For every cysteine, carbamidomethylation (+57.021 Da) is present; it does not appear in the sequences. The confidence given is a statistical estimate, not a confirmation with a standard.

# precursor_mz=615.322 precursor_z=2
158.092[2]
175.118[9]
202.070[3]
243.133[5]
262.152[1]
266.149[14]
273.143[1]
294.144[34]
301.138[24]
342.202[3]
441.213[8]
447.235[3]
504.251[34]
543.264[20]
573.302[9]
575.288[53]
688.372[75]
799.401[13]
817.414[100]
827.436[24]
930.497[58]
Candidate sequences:
- AEVLELAGNASR - fairly confident
Molecular formula: C51H88N16O19; Share of listed intensity explained: 72%; Observed mass: 1228.629 Da; Peptide ends: one end was not made by the enzyme
Interpreted peaks:
158.092[2] [y1-NH3]
175.118[9] [y1]
202.070[3] [?]
243.133[5] [int. LE]
262.152[1] [y2]
266.149[14] [?]
273.143[1] [?]
294.144[34] [?]
301.138[24] [?]
342.202[3] [int. EVL]
441.213[8] [?]
447.235[3] [y4]
504.251[34] [y5]
543.264[20] [?]
573.302[9] [?]
575.288[53] [y6]
688.372[75] [y7]
799.401[13] [y8-H2O]
817.414[100] [y8]
827.436[24] [?]
930.497[58] [y9]

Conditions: The sample is from Physcomitrium patens. The peptides come from proteins digested with trypsin. For these measurements the instrument was LTQ Orbitrap Velos.